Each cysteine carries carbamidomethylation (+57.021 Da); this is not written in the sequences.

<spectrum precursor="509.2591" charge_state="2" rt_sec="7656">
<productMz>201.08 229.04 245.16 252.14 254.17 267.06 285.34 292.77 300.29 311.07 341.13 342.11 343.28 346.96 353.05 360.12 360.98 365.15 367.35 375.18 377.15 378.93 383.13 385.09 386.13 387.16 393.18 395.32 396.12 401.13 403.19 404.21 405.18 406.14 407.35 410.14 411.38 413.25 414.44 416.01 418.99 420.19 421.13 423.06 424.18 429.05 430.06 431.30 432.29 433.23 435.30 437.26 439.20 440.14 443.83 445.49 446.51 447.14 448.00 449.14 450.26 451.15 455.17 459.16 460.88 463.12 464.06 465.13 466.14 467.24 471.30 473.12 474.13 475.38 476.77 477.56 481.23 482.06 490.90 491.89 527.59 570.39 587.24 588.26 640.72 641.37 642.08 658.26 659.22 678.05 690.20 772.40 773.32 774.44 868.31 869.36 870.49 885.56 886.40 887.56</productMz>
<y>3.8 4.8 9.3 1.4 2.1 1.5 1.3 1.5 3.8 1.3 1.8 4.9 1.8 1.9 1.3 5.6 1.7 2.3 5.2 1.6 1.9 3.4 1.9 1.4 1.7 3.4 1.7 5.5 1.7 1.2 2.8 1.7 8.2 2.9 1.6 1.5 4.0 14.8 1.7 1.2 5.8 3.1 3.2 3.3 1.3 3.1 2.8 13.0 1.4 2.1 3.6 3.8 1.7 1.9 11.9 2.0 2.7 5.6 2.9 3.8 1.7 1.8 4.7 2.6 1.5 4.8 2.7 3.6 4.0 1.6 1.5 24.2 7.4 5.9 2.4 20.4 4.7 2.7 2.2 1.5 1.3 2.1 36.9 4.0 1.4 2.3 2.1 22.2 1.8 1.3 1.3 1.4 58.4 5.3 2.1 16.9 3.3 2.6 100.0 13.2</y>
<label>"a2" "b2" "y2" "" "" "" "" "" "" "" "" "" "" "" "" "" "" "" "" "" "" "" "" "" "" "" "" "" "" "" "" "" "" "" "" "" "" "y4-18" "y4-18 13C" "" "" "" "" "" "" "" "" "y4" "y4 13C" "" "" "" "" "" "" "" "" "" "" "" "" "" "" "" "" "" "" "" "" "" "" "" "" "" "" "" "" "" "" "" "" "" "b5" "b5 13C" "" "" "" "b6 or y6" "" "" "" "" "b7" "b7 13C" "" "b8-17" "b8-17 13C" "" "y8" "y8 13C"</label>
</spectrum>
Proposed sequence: MPMNIADLI
Estimated confidence: 0.95
Error: +0.2 ppm
Matched intensity: 53%
Bond coverage: 4 of 8
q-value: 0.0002

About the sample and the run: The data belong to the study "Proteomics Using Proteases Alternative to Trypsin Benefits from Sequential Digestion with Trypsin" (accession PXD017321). Sample from Schizosaccharomyces pombe OY26. Conditions of this sample: strain: oy26; material: whole cell lysate; extract: in-gel digest with GluC. Protein cleavage by Glu-C. How were the spectra acquired? On LTQ Orbitrap Elite, using CID. MS2 resolution: low (0.5 m/z tolerance).